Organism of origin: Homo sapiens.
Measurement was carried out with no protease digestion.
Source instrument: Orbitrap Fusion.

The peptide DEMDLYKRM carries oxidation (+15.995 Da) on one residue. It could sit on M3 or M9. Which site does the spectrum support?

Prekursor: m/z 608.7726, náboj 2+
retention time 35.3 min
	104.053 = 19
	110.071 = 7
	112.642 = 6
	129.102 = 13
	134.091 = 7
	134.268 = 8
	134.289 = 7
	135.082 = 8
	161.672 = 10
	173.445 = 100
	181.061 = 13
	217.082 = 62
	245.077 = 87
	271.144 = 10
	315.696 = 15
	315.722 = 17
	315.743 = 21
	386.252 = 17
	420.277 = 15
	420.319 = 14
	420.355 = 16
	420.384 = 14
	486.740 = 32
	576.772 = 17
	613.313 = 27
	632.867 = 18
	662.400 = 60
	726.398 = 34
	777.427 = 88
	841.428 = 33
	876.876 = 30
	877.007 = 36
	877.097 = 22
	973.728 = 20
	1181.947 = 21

Fits M9, not M3: y_4 at 613.313, y_5 at 726.398 and y_6 at 841.428. Position of the modification: M9. Written out: DEMDLYKRM(+15.99).

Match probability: 99%
What each peak is:
- 104.05: imm M
- 217.08: a_2
- 245.08: b_2
- 386.25: y_3-CH4SO
- 486.74: y_7^2
- 576.77: prec-CH4SO^2
- 613.31: y_4
- 662.40: y_5-CH4SO
- 726.40: y_5
- 777.43: y_6-CH4SO
- 841.43: y_6